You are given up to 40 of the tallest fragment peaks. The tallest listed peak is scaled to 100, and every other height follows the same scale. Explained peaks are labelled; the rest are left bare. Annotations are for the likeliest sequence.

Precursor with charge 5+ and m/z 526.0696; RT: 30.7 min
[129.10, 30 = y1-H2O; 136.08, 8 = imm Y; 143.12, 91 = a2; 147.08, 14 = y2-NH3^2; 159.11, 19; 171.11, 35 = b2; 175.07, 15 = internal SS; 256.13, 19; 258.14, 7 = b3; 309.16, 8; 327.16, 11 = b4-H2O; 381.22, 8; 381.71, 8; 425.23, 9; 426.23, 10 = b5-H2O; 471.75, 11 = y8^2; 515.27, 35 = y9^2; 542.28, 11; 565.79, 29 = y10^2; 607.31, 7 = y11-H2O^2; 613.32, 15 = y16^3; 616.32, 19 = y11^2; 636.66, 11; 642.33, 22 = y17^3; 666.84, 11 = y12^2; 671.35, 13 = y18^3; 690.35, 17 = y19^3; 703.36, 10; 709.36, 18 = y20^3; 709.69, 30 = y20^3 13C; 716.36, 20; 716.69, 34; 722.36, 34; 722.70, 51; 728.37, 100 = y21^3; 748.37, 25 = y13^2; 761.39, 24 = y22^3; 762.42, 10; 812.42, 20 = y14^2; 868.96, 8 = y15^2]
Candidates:
* GLSSVGGGSSTIKYTTTSSSSRKSYK, 99%
Modifications: none; Calculated monoisotopic mass: 2625.3246 Da; Error: -4.9 ppm; Explained intensity: 71%; Backbone bonds with an ion: 17 of 25; Precursor neutral mass: 2625.312 Da; Order not shown by the fragments: G1-L2, S19-K26

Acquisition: Sample source (organism): Homo sapiens. Fragmented by HCD.